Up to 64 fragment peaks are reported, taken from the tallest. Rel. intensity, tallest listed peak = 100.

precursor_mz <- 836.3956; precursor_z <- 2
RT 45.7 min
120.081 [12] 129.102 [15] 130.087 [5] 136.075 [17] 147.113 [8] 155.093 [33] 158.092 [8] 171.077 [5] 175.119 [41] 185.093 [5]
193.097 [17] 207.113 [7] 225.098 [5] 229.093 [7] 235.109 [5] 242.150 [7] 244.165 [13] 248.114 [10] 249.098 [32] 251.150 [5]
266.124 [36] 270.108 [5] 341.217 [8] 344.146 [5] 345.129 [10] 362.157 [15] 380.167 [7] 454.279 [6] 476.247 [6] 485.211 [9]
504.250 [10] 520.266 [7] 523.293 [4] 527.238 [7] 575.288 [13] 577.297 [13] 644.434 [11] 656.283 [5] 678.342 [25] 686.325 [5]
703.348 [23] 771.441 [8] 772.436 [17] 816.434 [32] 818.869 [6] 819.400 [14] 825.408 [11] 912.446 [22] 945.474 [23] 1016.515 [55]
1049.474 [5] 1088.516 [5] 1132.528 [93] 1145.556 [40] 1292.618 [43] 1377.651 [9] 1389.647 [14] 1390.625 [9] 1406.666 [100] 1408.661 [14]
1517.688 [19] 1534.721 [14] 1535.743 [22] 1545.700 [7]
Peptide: HQNFEAEIQANQSR (confidence 99%)
Modifications: none; Chemical formula: C69H106N24O25; Mass error: +0.3 ppm; Intensity explained: 54%; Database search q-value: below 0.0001; Protein match: Spectrin alpha chain (A0A5K4F8H0); Residues the ladder does not order: N11-S13
Assigned peaks: 120.081 imm F; 158.092 y1-NH3; 175.119 y1; 242.150 int. IQ; 248.114 b2-H2O; 249.098 b2-NH3; 266.124 b2; 362.157 b3-H2O; 380.167 b3; 504.250 y4; 527.238 b4; 575.288 y5; 656.283 b5; 686.325 y6-NH3; 703.348 y6; 816.434 y7; 945.474 y8; 1016.515 y9; 1145.556 y10; 1292.618 y11; 1389.647 y12-NH3; 1406.666 y12; 1517.688 y13-NH3; 1534.721 y13

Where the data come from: Sampled organism(s): Schistosoma mansoni. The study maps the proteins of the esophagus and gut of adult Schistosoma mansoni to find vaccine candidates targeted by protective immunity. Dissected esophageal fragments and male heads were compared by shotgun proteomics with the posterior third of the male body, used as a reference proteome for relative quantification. Recorded for this sample: material: male posterior third (back end); time: adult, 45 days after mouse infection; sex: male. Proteolytic enzyme: trypsin.